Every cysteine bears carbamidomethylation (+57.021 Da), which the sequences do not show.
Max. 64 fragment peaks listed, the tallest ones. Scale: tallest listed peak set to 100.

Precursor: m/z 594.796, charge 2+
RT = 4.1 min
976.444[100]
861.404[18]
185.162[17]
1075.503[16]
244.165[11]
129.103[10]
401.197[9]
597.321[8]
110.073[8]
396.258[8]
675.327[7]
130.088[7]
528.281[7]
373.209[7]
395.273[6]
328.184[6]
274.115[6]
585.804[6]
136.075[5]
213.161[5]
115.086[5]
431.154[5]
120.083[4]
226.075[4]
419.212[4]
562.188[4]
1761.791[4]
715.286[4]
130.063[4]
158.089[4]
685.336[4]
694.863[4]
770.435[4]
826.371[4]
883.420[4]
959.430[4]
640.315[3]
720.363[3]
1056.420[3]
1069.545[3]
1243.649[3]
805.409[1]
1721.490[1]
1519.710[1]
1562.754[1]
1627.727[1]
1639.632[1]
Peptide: IVDWENTSPK - 0.98
Formula: C53H81N13O18; Monoisotopic mass: 1187.5823 Da; Backbone bonds with an ion: 5 of 9; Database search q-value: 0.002; Observed mass: 1187.577 Da
Peaks accounted for: 129.103 is y1-H2O; 130.088 is y1-NH3; 185.162 is a2; 213.161 is b2; 244.165 is y2; 328.184 is b3; 431.154 is internal DWE; 528.281 is y5-H2O; 585.804 is prec-H2O^2; 675.327 is y6; 861.404 is y7; 976.444 is y8; 1075.503 is y9

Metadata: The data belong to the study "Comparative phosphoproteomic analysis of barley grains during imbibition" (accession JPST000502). The study asks how after-ripening, which reduces grain dormancy, changes phosphosignaling in barley embryos during water imbibition. Freshly harvested and after-ripened half-grains were imbibed for 0, 1, 3 and 10 h, and the phosphoproteomes of the dissected embryos were compared. Recorded for this sample: organism: Hordeum vulgare; strain: Golden Promise; material: embryo; extract: phosphopeptide enrichment (HAMMOC, titania). Cleavage enzyme: trypsin. The experiment used TripleTOF 5600 as its mass spectrometer.